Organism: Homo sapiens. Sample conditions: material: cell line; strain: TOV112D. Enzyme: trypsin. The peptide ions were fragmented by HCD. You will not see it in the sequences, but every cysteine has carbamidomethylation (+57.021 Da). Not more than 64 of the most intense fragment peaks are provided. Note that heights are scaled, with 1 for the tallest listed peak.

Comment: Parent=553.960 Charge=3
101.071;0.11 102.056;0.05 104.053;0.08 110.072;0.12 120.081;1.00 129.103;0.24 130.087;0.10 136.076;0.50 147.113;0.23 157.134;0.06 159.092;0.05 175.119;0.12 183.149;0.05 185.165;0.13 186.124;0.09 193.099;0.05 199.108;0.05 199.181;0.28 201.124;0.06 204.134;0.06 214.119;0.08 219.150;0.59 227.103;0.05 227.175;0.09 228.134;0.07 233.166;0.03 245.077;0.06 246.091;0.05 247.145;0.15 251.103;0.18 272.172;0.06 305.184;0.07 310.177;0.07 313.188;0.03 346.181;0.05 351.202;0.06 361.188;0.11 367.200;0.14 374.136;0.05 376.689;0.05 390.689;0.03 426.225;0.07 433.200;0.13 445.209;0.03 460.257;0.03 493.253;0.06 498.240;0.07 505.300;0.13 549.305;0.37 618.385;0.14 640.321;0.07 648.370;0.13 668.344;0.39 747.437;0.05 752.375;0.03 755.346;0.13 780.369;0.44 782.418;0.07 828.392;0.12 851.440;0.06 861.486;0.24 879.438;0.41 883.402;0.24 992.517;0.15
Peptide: YYRAPEVILGMGYK 0.99
Modifications: none; Formula: C78H118N18O20S; Theoretical neutral mass: 1658.8490 Da; Order not fixed by the main ion series: Y1-E6, L9-G10
Annotation:
101.071;0.11[?] 102.056;0.05[imm(E)] 104.053;0.08[imm(M)] 110.072;0.12[?] 120.081;1.00[?] 129.103;0.24[y1-H2O] 130.087;0.10[y1-NH3] 136.076;0.50[imm(Y)] 147.113;0.23[y1] 157.134;0.06[?] 159.092;0.05[?] 175.119;0.12[?] 183.149;0.05[?] 185.165;0.13[?] 186.124;0.09[?] 193.099;0.05[?] 199.108;0.05[?] 199.181;0.28[?] 201.124;0.06[?] 204.134;0.06[?] 214.119;0.08[?] 219.150;0.59[?] 227.103;0.05[?] 227.175;0.09[?] 228.134;0.07[?] 233.166;0.03[?] 245.077;0.06[?] 246.091;0.05[internal GMG] 247.145;0.15[?] 251.103;0.18[?] 272.172;0.06[?] 305.184;0.07[?] 310.177;0.07[y2] 313.188;0.03[?] 346.181;0.05[?] 351.202;0.06[?] 361.188;0.11[?] 367.200;0.14[y3] 374.136;0.05[?] 376.689;0.05[?] 390.689;0.03[b6++] 426.225;0.07[?] 433.200;0.13[?] 445.209;0.03[?] 460.257;0.03[?] 493.253;0.06[?] 498.240;0.07[y4] 505.300;0.13[?] 549.305;0.37[?] 618.385;0.14[?] 640.321;0.07[?] 648.370;0.13[?] 668.344;0.39[y6] 747.437;0.05[?] 752.375;0.03[a6] 755.346;0.13[?] 780.369;0.44[b6] 782.418;0.07[?] 828.392;0.12[?] 851.440;0.06[a7] 861.486;0.24[?] 879.438;0.41[b7] 883.402;0.24[?] 992.517;0.15[b8]